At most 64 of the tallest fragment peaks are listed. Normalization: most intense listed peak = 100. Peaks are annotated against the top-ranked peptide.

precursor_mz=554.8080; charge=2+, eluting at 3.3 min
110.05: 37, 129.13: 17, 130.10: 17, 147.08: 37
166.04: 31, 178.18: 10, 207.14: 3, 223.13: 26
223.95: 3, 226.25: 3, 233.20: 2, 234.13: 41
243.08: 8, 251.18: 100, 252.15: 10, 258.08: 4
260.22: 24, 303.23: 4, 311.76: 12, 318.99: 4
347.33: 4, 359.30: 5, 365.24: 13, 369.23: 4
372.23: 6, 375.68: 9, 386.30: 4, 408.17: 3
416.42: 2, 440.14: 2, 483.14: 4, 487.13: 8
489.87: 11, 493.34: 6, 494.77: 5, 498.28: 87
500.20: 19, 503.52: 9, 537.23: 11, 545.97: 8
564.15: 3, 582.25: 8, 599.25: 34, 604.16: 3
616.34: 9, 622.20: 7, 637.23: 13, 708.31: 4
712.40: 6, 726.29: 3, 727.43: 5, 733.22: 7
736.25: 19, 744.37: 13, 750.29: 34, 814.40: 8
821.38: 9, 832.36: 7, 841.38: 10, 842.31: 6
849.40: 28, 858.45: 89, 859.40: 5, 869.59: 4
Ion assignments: y1 147.08, y2 260.22, y3 359.30, y5 616.34, y6 744.37, y7 858.45, y8++ 498.28, b2 251.18, b3 365.24, b4 493.34, b5 622.20, b5++ 311.76, b6 750.29, b6++ 375.68, b7 849.40, y1-H2O 129.13, y1-NH3 130.10, y2-NH3 243.08, y6-NH3 727.43, y7-NH3 841.38, b2-H2O 233.20, b6-NH3 733.22, b7-NH3 832.36, a2 223.13, a7 821.38, p-H2O++ 545.97, Imm-H 110.05, y7-NH3 isotope 842.31, y7 isotope 859.40
Peptide: LHNQEQVIK, 99%
PTMs: none | Monoisotopic mass: 1107.6037 Da | Bond coverage: 8 of 8 | Stretches of unproven order: none

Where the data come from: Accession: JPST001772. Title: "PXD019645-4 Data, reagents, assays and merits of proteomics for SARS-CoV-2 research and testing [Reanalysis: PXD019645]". For digestion, trypsin was used. The instrument was Orbitrap Fusion Lumos. Expect fragment mass errors of up to 0.5 m/z.